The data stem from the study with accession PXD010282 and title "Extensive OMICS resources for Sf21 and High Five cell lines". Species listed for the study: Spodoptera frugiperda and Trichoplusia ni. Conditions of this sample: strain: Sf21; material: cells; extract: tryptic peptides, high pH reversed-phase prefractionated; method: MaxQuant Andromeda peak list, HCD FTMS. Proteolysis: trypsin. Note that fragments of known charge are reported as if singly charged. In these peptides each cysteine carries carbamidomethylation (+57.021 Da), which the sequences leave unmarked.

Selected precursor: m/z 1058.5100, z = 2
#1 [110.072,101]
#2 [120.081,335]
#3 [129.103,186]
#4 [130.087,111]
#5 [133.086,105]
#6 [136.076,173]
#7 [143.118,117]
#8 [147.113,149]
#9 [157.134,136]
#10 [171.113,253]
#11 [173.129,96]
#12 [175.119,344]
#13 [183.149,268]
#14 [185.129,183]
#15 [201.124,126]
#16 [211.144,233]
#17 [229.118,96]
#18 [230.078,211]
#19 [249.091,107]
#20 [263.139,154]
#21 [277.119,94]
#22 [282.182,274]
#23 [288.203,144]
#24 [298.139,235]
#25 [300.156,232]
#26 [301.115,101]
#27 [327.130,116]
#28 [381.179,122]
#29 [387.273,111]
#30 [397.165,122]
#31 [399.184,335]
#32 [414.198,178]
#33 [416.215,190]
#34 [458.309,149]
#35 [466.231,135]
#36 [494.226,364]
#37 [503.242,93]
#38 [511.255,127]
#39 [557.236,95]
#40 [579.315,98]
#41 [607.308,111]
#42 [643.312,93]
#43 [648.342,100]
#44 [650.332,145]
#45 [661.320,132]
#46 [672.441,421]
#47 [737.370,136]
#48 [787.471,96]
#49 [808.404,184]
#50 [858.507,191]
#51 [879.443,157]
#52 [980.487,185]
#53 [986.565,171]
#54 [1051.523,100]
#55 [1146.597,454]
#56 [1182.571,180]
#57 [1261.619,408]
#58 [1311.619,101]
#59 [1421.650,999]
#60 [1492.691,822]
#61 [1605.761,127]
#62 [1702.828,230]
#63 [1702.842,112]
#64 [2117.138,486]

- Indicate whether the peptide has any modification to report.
  No modification to report.

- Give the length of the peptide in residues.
  Residues: 20.

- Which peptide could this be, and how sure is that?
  {"LADNPLACDCGAADTLAVLR": "99%"}

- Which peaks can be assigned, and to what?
  143.12  int. AV-CO
157.13  a2
171.11  int. AV
175.12  y1
183.15  int. PL-CO
185.13  b2
211.14  int. PL
230.08  int. DN
282.18  int. PLA
288.20  y2
300.16  b3
301.12  int. ADN
327.13  int. DNP
387.27  y3
414.20  b4
458.31  y4
494.23  b5-NH3
511.26  b5
557.24  int. PLACD
607.31  b6-NH3
672.44  y6
787.47  y7
858.51  y8
986.57  y10
1146.60  y11
1261.62  y12
1421.65  y13
1492.69  y14
1605.76  y15
1702.83  y16

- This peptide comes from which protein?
  Protein toll (LOC118270139, A0A9R0F7I1, Spodoptera frugiperda), residues 649 to 668; it is shared, with other genes numbering 1.

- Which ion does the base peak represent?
  The peak at m/z 1421.650 comes from y13, that is, the last 13 residues (CDCGAADTLAVLR), charge 1+.